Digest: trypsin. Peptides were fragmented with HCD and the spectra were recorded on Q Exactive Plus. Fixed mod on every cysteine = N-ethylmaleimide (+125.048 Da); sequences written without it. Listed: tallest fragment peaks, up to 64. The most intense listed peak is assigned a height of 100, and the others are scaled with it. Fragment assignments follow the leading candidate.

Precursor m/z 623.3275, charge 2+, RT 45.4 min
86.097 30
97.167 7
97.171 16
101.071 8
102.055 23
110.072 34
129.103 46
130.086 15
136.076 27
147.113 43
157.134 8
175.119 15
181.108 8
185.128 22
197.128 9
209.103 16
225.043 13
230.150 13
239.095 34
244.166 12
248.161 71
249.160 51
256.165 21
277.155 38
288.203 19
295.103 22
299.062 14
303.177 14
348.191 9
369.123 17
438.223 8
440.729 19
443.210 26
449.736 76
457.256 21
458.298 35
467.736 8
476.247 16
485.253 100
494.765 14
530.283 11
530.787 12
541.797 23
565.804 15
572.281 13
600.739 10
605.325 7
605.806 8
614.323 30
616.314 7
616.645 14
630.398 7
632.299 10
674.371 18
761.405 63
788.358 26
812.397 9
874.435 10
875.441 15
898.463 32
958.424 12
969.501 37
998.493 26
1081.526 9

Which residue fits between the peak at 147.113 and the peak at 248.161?
A residue mass of 101.048, that of threonine (T), matches the observed gap of 101.048.

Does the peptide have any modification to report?
Modifications to report: none.

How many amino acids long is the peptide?
It has 11 residues.

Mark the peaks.
y1 = 147.113, y2 = 248.161, y4 = 458.298, y6 = 674.371, y7 = 761.405, y8 = 898.463, y8(2+) = 449.736, y9 = 969.501, y10(2+) = 541.797, b2 = 277.155, b3 = 348.191, b4 = 485.253, b5 = 572.281, b7 = 788.358, b8(2+) = 443.210, b9 = 998.493, y1-H2O = 129.103, y1-NH3 = 130.086, y2-H2O = 230.150, y8-H2O(2+) = 440.729, y9-H2O(2+) = 476.247, b10-H2O = 1081.526, a2 = 249.160, a4 = 457.256, p-H2O(2+) = 614.323, int. LA-CO = 157.134, int. AH-CO = 181.108, int. LA = 185.128, int. AH = 209.103, imm. L/I = 86.097, imm. E = 102.055, imm. H = 110.072, imm. Y = 136.076

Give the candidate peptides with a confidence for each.
1. YLAHSSEPITK - 0.99

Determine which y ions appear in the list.
y1, y2, y4, y6, y7, y8, y9 and y10.

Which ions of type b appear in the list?
b2, b3, b4, b5, b7, b8 and b9.

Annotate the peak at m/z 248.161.
The annotation at m/z 248.161 is y2, which stands for the last 2 residues (TK), charge 1+.